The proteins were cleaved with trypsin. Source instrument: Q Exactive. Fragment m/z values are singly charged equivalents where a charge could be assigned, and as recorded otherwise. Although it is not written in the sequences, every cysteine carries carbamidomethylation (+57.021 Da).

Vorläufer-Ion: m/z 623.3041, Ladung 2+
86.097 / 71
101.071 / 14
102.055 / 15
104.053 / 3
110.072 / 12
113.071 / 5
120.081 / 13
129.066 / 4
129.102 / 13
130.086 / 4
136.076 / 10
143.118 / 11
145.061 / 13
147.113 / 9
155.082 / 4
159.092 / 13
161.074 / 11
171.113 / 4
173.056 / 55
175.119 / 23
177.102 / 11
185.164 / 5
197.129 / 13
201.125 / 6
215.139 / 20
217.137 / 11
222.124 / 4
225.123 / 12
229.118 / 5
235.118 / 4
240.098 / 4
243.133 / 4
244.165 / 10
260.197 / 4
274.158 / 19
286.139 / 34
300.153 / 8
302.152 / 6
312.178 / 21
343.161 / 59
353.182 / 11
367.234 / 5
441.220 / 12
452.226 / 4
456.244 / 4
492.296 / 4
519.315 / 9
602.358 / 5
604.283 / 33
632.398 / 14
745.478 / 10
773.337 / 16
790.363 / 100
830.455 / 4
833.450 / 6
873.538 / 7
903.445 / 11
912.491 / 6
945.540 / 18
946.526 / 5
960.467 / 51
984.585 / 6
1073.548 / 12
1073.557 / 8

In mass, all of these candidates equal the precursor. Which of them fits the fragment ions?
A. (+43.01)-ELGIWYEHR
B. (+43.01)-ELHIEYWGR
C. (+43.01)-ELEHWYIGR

A

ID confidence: highly likely, 90%
Fragment matches: 86.097 -> imm(L/I) | 102.055 -> imm(E) | 110.072 -> imm(H) | 136.076 -> imm(Y) | 143.118 -> int(LG-CO) | 145.061 -> a(1) | 159.092 -> imm(W) | 171.113 -> int(LG) | 173.056 -> b(1) | 175.119 -> y(1) | 286.139 -> b(2) | 312.178 -> y(2) | 343.161 -> b(3) | 441.220 -> y(3) | 452.226 -> y(6)++ | 456.244 -> b(4) | 604.283 -> y(4) | 773.337 -> y(5)-NH3 | 790.363 -> y(5) | 903.445 -> y(6) | 960.467 -> y(7) | 1073.548 -> y(8)